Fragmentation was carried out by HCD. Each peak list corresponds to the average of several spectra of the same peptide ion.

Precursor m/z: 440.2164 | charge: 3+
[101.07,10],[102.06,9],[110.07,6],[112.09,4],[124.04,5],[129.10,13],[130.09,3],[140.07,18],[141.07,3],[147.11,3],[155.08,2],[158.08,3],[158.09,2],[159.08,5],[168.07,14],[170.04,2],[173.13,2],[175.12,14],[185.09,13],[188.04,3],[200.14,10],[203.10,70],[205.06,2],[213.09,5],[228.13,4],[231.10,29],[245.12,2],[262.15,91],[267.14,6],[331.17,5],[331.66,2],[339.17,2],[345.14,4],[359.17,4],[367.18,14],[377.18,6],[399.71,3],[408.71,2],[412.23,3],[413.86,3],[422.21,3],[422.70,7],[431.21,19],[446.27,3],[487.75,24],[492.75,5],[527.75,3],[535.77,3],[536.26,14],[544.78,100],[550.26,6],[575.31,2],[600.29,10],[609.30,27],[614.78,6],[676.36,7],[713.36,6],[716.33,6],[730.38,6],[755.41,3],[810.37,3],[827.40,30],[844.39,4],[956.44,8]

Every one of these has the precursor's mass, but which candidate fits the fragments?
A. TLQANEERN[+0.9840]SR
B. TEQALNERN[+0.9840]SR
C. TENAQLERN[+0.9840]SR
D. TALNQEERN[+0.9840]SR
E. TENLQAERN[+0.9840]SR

TENLQAERN[+0.9840]SR, candidate E. b and y ions matched in the spectrum: 6 for A, 9 for B, 10 for C, 6 for D and 12 for E.

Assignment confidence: confident, 99%
Fragment assignments: imm(Q) 101.07, imm(E) 102.06, imm(R-NH3) 112.09, y1-NH3 158.09, y1 175.12, internal NL-CO 200.14, a2 203.10, b2-H2O 213.09, internal NL 228.13, b2 231.10, y2-NH3 245.12, y2 262.15, y4²⁺ 267.14, y5²⁺ 331.66, b3 345.14, y3-H2O 359.17, y6²⁺ 367.18, y3 377.18, y7-H2O²⁺ 422.21, y7-NH3²⁺ 422.70, y7²⁺ 431.21, y8²⁺ 487.75, y9-H2O²⁺ 535.77, y9-NH3²⁺ 536.26, y9²⁺ 544.78, y10-H2O²⁺ 600.29, y10²⁺ 609.30, y6-NH3 716.33, y7-NH3 844.39